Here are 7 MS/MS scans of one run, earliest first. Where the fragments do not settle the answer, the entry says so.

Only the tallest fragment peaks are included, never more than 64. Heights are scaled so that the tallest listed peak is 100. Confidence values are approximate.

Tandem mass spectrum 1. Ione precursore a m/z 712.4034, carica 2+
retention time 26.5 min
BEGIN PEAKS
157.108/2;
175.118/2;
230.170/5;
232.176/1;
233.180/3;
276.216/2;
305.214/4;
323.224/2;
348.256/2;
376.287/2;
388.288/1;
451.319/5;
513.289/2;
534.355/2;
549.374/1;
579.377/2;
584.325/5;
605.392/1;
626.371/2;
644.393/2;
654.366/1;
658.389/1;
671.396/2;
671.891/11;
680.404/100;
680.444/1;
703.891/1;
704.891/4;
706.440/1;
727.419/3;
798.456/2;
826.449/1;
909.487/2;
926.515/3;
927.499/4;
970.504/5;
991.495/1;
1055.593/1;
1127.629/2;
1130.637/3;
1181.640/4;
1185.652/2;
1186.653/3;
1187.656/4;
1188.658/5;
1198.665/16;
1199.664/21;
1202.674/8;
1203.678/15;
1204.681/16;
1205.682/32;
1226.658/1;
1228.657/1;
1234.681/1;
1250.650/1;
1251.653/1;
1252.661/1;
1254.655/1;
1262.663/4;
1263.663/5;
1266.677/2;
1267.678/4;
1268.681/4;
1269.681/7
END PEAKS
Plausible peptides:
* RQQQLTAM[Oxidation]K[TMTpro], probability 0.45
* none of these, probability 0.55
Peak assignments: 305.214: whole tag; 451.319: y1; 534.355: y2-CH4SO; 605.392: y3-CH4SO; 626.371: a5; 654.366: b5; 680.404: precursor-CH4SO^2+; 703.891: precursor-NH3^2+; 706.440: y4-CH4SO; 798.456: a7; 826.449: b7; 909.487: b8-CH4SO; 1250.650: y8-NH3; 1251.653: y8-NH3 M+1; 1252.661: y8-NH3 M+2; 1267.678: y8; 1268.681: y8 M+1

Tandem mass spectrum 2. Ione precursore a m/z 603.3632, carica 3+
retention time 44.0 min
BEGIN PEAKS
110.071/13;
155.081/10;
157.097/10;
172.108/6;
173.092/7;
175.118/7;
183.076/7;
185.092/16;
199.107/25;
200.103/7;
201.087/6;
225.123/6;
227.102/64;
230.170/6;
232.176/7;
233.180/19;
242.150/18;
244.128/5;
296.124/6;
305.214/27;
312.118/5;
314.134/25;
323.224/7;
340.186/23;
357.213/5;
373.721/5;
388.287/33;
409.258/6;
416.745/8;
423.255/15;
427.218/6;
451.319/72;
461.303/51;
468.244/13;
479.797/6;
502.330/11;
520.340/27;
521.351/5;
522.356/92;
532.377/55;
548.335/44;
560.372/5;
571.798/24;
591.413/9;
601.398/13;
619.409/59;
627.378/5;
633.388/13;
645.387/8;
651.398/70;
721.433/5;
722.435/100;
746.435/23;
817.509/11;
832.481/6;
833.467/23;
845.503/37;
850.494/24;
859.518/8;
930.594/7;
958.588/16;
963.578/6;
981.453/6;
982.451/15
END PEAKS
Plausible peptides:
* VK[TMTpro]SPELQAEAK[TMTpro], probability 0.99
Elemental formula: C68[13C]14H140N16[15N]4O24
Calculated monoisotopic mass: 1807.0700 Da
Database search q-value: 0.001
Peak assignments: 157.097: int(SP-CO); 172.108: int(QA-CO); 173.092: int(AE-CO); 183.076: int(AE-H2O); 185.092: int(SP); 199.107: int(PE-CO); 200.103: int(QA); 201.087: int(AE); 227.102: int(PE); 242.150: int(LQ); 296.124: int(SPE-H2O); 305.214: whole tag; 314.134: int(SPE); 340.186: int(PEL); 416.745: y5-H2O^2+; 423.255: b5^2+; 427.218: int(SPEL); 451.319: y1; 468.244: int(PELQ); 479.797: b6^2+; 502.330: int(K[TMTpro]S-H2O); 520.340: int(K[TMTpro]S); 522.356: y2; 532.377: b2; 591.413: a3; 601.398: b3-H2O; 619.409: b3; 633.388: y3-H2O; 651.398: y3; 722.435: y4; 746.435: int(K[TMTpro]SPE); 817.509: a5; 832.481: y5-H2O; 833.467: y5-NH3; 845.503: b5; 850.494: y5; 930.594: a6; 958.588: b6; 963.578: y6

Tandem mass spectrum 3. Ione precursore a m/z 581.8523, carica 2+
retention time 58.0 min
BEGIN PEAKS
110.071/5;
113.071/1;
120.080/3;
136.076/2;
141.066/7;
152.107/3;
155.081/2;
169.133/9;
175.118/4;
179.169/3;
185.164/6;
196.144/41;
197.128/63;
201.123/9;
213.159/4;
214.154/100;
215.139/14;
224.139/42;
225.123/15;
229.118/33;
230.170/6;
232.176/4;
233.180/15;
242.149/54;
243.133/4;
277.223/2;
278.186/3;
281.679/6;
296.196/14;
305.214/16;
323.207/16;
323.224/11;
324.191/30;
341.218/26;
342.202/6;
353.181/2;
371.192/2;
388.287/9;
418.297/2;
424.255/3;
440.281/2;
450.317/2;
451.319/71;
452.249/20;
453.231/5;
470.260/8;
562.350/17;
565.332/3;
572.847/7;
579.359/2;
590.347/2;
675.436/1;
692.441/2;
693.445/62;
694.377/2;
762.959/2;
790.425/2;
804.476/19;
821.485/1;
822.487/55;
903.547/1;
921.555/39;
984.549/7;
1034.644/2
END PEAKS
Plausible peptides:
* QLVEIEK[TMTpro], probability 0.99
Elemental formula: C46[13C]7H92N10[15N]2O16
Calculated monoisotopic mass: 1161.6930 Da
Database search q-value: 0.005
Peak assignments: 185.164: int(LV-CO); 201.123: int(VE-CO); 213.159: int(LV); 214.154: a2; 215.139: int(EI-CO); 224.139: b2-H2O; 225.123: b2-NH3; 229.118: int(VE); 242.149: b2; 243.133: int(EI); 305.214: whole tag; 323.207: b3-H2O; 324.191: b3-NH3; 341.218: b3; 342.202: int(LVE); 451.319: y1; 452.249: b4-H2O; 453.231: b4-NH3; 470.260: b4; 562.350: y2-H2O; 565.332: b5-H2O; 572.847: precursor-H2O^2+; 675.436: y3-H2O; 693.445: y3; 694.377: b6-H2O; 804.476: y4-H2O; 822.487: y4; 903.547: y5-H2O; 921.555: y5; 1034.644: y6

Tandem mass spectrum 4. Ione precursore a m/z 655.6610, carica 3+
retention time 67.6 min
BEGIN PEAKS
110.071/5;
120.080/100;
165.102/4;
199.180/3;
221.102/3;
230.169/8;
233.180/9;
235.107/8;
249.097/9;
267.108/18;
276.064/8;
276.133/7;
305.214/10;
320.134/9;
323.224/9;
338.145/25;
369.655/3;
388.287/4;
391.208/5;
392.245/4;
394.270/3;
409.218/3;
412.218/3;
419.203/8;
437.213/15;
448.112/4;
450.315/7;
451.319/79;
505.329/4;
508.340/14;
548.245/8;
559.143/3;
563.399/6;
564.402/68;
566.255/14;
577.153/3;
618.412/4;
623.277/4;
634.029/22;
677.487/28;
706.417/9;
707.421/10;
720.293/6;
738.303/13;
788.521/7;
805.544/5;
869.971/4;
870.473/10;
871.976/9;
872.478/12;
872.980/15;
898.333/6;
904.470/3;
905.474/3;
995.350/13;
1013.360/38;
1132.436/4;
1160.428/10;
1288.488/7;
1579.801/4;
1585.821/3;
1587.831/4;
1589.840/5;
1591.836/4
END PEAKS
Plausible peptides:
* EHAVEGDC[Carbamidomethyl]DFQLLK[TMTpro], probability 0.99
Elemental formula: C79[13C]7H134N20[15N]2O28S
Calculated monoisotopic mass: 1963.9634 Da
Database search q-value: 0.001
Peak assignments: 110.071: imm(H); 120.080: imm(F); 249.097: b2-H2O; 267.108: b2; 276.064: int(DC[Carbamidomethyl]); 276.133: int(FQ); 305.214: whole tag; 320.134: b3-H2O; 338.145: b3; 369.655: b7^2+; 409.218: a4; 419.203: b4-H2O; 437.213: b4; 448.112: int(GDC[Carbamidomethyl]D); 451.319: y1; 548.245: b5-H2O; 564.402: y2; 566.255: b5; 623.277: b6; 677.487: y3; 720.293: b7-H2O; 738.303: b7; 788.521: y4-NH3; 805.544: y4; 898.333: b8; 995.350: b9-H2O; 1013.360: b9; 1132.436: a10; 1160.428: b10; 1288.488: b11

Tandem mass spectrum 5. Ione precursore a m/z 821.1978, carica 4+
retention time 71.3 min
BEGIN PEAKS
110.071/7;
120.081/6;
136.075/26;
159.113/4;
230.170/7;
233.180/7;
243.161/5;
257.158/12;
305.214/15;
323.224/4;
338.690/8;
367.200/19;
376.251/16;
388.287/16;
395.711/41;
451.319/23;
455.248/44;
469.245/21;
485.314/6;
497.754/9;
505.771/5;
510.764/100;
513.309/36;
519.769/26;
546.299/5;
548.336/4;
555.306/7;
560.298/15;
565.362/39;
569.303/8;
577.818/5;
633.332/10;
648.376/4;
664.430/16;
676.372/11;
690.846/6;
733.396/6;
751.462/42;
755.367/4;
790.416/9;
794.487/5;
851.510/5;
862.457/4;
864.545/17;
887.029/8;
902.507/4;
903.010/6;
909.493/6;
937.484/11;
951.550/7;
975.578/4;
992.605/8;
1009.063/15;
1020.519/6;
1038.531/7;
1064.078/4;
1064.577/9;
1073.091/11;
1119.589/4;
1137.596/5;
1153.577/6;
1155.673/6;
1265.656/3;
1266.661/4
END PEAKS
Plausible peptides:
* [TMTpro]-AHYGGFTVQN[Deamidated]EANK[TMTpro]YQISVNK[TMTpro], probability 0.99
Elemental formula: C129[13C]21H232N32[15N]6O43
Calculated monoisotopic mass: 3280.7662 Da
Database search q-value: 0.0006
Peak assignments: 110.071: imm(H); 120.081: imm(F); 136.075: imm(Y); 257.158: b2^2+; 305.214: whole tag; 338.690: b3^2+; 367.200: b4^2+; 376.251: b1; 395.711: b5^2+; 451.319: y1; 469.245: b6^2+; 485.314: a2; 510.764: b7-H2O^2+; 513.309: b2; 519.769: b7^2+; 548.336: y2-NH3; 560.298: b8-H2O^2+; 565.362: y2; 569.303: b8^2+; 633.332: b9^2+; 648.376: a3; 664.430: y3; 676.372: b3; 690.846: b10^2+; 733.396: b4; 751.462: y4; 755.367: b11^2+; 790.416: b5; 794.487: y8^2+; 851.510: y9^2+; 864.545: y5; 887.029: y10^2+; 909.493: a6; 937.484: b6; 951.550: y11^2+; 975.578: y6-NH3; 992.605: y6; 1009.063: y12^2+; 1020.519: b7-H2O; 1038.531: b7; 1064.577: y13-NH3^2+; 1073.091: y13^2+; 1119.589: b8-H2O; 1137.596: b8; 1155.673: y7; 1265.656: b9; 1266.661: b9 M+1

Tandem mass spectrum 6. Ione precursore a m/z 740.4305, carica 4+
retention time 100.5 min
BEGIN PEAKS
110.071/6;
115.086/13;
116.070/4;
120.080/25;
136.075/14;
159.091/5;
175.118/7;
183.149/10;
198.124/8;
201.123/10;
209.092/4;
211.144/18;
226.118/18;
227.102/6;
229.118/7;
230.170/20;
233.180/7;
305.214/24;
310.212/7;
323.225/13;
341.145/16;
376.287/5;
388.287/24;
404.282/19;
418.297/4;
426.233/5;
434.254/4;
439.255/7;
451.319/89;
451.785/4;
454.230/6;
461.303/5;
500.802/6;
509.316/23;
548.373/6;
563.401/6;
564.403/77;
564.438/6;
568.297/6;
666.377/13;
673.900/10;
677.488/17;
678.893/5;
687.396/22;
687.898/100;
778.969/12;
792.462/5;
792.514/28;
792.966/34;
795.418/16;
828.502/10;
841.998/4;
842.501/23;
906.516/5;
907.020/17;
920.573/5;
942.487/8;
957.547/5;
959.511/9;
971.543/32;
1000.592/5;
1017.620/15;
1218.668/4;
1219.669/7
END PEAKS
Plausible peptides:
* [TMTpro]-VFDEFK[TMTpro]PLVEEPQN[Deamidated]LIK[TMTpro], probability 0.98
Elemental formula: C120[13C]21H223N23[15N]6O38
Calculated monoisotopic mass: 2957.6935 Da
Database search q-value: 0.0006
Peak assignments: 120.080: imm(F); 183.149: int(PL-CO); 198.124: int(PQ-CO); 201.123: int(VE-CO); 209.092: int(EP-H2O); 211.144: int(PL); 226.118: int(PQ); 227.102: int(EP); 229.118: int(VE); 305.214: whole tag; 310.212: int(PLV); 341.145: int(PQN[Deamidated]); 376.287: a1; 404.282: b1; 439.255: int(PLVE); 451.319: y1; 454.230: int(PQN[Deamidated]L); 500.802: y6-NH3^2+; 509.316: y6^2+; 564.403: y2; 568.297: int(PLVEE); 666.377: b3; 677.488: y3; 678.893: b6-H2O^2+; 687.898: b6^2+; 792.514: y4; 792.966: b8^2+; 795.418: b4; 842.501: b9^2+; 907.020: b10^2+; 920.573: y5; 942.487: b5; 971.543: b11^2+; 1000.592: y6-NH3; 1017.620: y6

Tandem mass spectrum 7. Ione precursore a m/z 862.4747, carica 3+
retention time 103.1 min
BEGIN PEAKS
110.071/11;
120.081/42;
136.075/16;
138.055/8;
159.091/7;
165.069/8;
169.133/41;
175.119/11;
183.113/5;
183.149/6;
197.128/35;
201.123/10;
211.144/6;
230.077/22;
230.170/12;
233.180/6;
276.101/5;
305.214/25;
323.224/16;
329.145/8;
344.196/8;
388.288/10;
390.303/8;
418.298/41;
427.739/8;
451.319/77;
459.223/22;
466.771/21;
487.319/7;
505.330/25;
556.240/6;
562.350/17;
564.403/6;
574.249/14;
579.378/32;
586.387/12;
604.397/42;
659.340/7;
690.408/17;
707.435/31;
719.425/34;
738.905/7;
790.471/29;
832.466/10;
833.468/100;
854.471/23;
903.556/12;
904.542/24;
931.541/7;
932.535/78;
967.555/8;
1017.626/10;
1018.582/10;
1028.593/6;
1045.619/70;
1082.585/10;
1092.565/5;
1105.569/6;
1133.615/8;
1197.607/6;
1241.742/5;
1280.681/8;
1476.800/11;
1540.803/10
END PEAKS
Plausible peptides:
* [TMTpro]-ISVN[Deamidated]NVLPVFDN[Deamidated]LM[Oxidation]QQK[TMTpro], probability 0.98
Elemental formula: C103[13C]14H191N23[15N]4O35S
Calculated monoisotopic mass: 2584.4068 Da
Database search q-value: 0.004
Peak assignments: 120.081: imm(F); 169.133: int(PV-CO); 183.149: int(LP-CO); 197.128: int(PV); 211.144: int(LP); 230.077: int(N[Deamidated]N); 276.101: int(M[Oxidation]Q); 305.214: whole tag; 329.145: int(VN[Deamidated]N); 344.196: int(PVF); 390.303: a1; 418.298: b1; 427.739: y4^2+; 451.319: y1; 459.223: int(PVFD); 487.319: b2-H2O; 505.330: b2; 562.350: y2-NH3; 574.249: int(PVFDN[Deamidated]); 579.378: y2; 586.387: b3-H2O; 604.397: b3; 690.408: y3-NH3; 707.435: y3; 719.425: b4; 790.471: y4-CH4SO; 833.468: b5; 854.471: y4; 903.556: y5-CH4SO; 904.542: a6; 932.535: b6; 967.555: y5; 1017.626: a7; 1018.582: y6-CH4SO; 1028.593: b7-NH3; 1045.619: b7; 1082.585: y6; 1133.615: y7-CH4SO; 1197.607: y7; 1241.742: b9; 1280.681: y8-CH4SO; 1476.800: y10-CH4SO; 1540.803: y10

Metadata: The sample was taken from Homo sapiens. Protease for the digest: trypsin. Peptides were fragmented with HCD and the spectra were recorded on Orbitrap Exploris 480.